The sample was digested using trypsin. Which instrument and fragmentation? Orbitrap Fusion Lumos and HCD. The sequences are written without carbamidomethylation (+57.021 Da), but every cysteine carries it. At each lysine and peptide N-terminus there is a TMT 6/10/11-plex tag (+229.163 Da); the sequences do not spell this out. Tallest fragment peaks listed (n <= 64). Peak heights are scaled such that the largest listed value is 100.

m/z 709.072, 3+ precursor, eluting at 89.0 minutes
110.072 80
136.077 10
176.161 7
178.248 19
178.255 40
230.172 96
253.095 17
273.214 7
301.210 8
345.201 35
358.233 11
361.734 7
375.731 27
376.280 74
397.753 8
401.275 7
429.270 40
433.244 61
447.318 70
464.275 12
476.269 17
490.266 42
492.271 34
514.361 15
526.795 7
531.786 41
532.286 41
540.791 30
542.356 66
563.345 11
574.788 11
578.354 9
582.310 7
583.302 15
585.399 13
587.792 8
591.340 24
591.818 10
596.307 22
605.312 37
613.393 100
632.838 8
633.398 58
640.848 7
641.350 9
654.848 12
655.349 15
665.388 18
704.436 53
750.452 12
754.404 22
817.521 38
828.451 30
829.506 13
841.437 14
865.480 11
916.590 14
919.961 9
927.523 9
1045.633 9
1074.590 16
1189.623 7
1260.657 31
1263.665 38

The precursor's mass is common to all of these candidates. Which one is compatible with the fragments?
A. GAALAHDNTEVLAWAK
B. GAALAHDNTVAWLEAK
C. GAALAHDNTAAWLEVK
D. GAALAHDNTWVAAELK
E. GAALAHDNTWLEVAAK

Chosen: A (GAALAHDNTEVLAWAK). Tally of matched b and y ions: 19 for A, 13 for B, 12 for C, 13 for D and 13 for E.

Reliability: 99%
Fragment assignments:
110.072  imm H
230.172  whole tag
253.095  internal HD
358.233  b2
375.731  b6^2
376.280  y1
401.275  a3
429.270  b3
433.244  b7^2
447.318  y2
490.266  b8^2
514.361  a4
531.786  b9-18^2
532.286  b9-18^2 iso1
540.791  b9^2
542.356  b4
585.399  a5
596.307  b10-18^2
605.312  b10^2
613.393  b5
633.398  y3
654.848  b11^2
655.349  b11^2 iso1
704.436  y4
750.452  b6
817.521  y5
865.480  b7
916.590  y6
1045.633  y7